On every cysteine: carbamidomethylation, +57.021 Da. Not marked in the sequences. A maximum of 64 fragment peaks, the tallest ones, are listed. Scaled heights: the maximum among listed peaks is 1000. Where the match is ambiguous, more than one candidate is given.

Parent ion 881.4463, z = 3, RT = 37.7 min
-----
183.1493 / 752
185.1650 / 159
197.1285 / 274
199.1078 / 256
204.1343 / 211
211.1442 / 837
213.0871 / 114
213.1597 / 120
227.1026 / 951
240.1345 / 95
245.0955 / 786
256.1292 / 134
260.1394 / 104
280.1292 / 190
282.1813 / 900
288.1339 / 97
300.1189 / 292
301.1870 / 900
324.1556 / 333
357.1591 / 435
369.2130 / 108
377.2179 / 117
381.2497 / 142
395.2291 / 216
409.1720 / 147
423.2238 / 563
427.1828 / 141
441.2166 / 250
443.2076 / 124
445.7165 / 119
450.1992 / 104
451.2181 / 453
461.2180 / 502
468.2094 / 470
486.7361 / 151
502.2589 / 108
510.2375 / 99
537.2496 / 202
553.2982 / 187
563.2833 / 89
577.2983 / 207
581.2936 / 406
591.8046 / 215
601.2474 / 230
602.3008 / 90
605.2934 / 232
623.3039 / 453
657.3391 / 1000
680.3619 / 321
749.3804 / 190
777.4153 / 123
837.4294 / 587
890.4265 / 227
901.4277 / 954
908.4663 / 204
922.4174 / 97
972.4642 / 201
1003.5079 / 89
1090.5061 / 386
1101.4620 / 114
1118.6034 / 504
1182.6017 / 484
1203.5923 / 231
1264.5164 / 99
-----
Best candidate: EAPEPVPDSPAIVSAPLAPM(+15.99)PVCPGK, 90%
Mods: oxidation on M20
Elemental formula: C117H188N28O37S2
Calculated mass: 2641.3132 Da
Precursor error: +1.5 ppm
Matched intensity: 64%
Bonds covered: 12 of 25
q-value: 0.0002
Order taken from the database: E1-E4, P5-V6, P7-S9, P10-A11, V13-A15, P16-L17, P19-M20, P21-V22, G25-K26
Assignments: [(204.1343, "y2"), (256.1292, "internal-SPA"), (280.1292, "b3-18"), (282.1813, "internal-PAI"), (300.1189, "internal-PDS"), (301.1870, "y3"), (324.1556, "internal-PEP"), (357.1591, "internal-PVC"), (369.2130, "internal-SPAI"), (381.2497, "internal-PAIV"), (409.1720, "b4-18"), (423.2238, "internal-PEPV"), (427.1828, "b4"), (441.2166, "internal-PM(+15.99)PV"), (443.2076, "y4-18"), (451.2181, "y8^2"), (461.2180, "y4"), (468.2094, "internal-PDSPA"), (486.7361, "y9^2"), (581.2936, "internal-PDSPAI"), (591.8046, "y11^2"), (601.2474, "internal-PM(+15.99)PVC"), (605.2934, "b6-18"), (623.3039, "b6"), (657.3391, "y6"), (837.4294, "y8-64"), (901.4277, "y8"), (908.4663, "y9-64"), (922.4174, "b9"), (972.4642, "y9"), (1090.5061, "b11"), (1118.6034, "y11-64"), (1182.6017, "y11"), (1203.5923, "b12")]

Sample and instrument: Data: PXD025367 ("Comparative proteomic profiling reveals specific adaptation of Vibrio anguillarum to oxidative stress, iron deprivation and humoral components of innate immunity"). The proteins were cleaved with trypsin. The peptide ions were fragmented by HCD; the mass spectrometer was Q Exactive.